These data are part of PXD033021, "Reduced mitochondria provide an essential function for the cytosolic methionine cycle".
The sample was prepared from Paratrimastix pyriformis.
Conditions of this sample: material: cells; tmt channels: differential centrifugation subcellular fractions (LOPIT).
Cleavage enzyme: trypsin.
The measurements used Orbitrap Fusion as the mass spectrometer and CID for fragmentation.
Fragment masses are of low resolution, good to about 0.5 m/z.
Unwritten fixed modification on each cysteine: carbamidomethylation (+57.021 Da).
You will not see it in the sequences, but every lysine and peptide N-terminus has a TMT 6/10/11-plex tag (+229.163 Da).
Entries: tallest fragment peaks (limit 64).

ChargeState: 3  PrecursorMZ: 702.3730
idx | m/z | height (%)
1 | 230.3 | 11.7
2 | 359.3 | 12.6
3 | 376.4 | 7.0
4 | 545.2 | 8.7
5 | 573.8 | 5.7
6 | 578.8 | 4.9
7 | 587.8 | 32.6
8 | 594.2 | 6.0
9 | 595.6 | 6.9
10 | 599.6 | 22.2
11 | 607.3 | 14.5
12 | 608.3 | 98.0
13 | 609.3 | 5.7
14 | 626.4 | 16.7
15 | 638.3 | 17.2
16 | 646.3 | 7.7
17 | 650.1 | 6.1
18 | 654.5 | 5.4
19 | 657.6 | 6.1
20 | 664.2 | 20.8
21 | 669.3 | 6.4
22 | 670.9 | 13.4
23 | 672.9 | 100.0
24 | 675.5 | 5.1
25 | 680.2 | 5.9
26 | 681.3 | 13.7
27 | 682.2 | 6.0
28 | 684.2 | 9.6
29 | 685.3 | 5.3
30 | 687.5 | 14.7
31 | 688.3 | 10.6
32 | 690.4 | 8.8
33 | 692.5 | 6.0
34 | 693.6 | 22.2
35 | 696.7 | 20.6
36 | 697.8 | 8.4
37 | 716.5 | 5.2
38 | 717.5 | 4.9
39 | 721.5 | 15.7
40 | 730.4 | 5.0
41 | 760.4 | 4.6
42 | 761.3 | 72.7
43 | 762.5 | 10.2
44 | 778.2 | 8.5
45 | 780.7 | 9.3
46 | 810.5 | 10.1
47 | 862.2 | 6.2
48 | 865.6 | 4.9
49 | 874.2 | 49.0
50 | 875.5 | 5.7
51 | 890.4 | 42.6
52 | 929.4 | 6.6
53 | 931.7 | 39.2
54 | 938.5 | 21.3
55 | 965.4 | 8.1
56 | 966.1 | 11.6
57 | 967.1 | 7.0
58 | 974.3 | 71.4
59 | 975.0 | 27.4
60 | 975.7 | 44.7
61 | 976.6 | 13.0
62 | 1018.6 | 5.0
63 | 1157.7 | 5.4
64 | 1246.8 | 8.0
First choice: EWTDEQRPINGSSK
Estimated confidence: 0.99
Formula: C85[13C]8H147N23[15N]2O30; Calculated mass: 2104.0955 Da; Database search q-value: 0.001; From protein: 2-phosphoglycerate kinase (PAPYR_7519, A0ABQ8UCX0); Observed mass: 2104.097 Da
Peak identities:
y1 +K	376.4
y4 +GSS	607.3
y5 +N	721.5
y7 +PI	931.7
y9^2+ +QR	608.3
y10^2+ +E	672.9
y11^2+ +D	730.4
y13^2+ +WT	874.2
b1 +E	359.3
b2 +W	545.2
b3 +T	646.3
b4 +D	761.3
b5 +E	890.4
b6 +Q	1018.6
b7^2+ +R	587.8
b11^2+	778.2
y9-H2O^2+	599.6
prec-H2O^3+	696.7
b4 13C	762.5